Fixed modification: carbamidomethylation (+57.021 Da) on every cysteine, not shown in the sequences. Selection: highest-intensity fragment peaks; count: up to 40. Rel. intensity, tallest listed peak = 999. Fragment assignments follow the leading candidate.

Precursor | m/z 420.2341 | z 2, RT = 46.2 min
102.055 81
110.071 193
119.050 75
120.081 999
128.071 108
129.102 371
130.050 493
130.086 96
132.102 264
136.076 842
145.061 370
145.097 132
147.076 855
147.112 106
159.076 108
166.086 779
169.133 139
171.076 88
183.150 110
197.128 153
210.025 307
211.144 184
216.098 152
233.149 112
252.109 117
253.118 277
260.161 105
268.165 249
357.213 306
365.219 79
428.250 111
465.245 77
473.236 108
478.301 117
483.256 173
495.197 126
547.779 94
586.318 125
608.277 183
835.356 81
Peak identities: y1 at 147.076, y2 at 260.161, y3 at 357.213, y4 at 428.250, b2 at 145.061, b3 at 216.098, b6 at 483.256, y1-NH3 at 130.050, b6-H2O at 465.245, int. APV at 268.165, int. PVAP at 365.219, int. PVAPL at 478.301
Proposed sequence: SGAPVAPLQ (confident)
Chemical formula: C37H62N10O12
Precursor error: -1.5 ppm
Matched intensity: 33%
Termini: one end was not made by the enzyme
Stretches of unproven order: S1-G2, P4-V5

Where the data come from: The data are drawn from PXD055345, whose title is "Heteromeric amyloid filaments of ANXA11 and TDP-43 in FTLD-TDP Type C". Sample source (organism): Homo sapiens. The sample: material: prefrontal cortex, sarkosyl-insoluble filament extract; clinical group: FTLD-TDP type C; extract: sarkosyl-insoluble, chymotrypsin digest; fraction: 1. The digest was prepared with chymotrypsin. Mass spectrometer Q Exactive Plus, fragmentation HCD.